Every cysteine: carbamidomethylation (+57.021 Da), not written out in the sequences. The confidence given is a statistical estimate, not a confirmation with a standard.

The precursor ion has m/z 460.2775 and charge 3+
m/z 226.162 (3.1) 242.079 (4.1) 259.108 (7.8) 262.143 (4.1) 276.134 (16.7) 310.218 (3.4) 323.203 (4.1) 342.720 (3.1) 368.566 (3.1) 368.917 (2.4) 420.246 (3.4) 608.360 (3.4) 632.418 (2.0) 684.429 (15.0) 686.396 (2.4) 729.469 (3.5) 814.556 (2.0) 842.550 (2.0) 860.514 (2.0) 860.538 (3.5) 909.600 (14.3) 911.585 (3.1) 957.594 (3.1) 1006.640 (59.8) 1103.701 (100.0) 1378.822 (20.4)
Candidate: FQPPPKPVIIDK (prob. 90%)
Modified residues: none
Error: +6.3 ppm
Share of listed intensity explained: 84%
Bond coverage: 5 of 11
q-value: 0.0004
Measured neutral mass: 1377.811 Da
What each peak is: 262.143 = y2+, 684.429 = y6+, 342.720 = y6++, 909.600 = y8+, 1006.640 = y9+, 1103.701 = y10+, 368.566 = y10+++, 276.134 = b2+, 259.108 = b2-NH3+, 1378.822 = parent+, 632.418 = PPKPVI internal

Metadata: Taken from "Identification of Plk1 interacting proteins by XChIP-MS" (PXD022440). Taxonomy: Xenopus laevis. Formaldehyde cross-linked nuclei, sonication, immunoprecipitation with anti-Plk1 or pre-immune serum on protein A Sepharose, short SDS-PAGE, in-gel trypsin digestion; nanoRSLC C18 75 cm, 180 min gradient, TripleTOF 4600, DDA top 20 CID. Experimental condition: material: chromatin immunoprecipitate from sperm nuclei replicated in egg extract; extract: formaldehyde cross-linked chromatin immunoprecipitation, in-gel tryptic digest. Proteins were cut into peptides with trypsin. Instrument = TripleTOF 4600.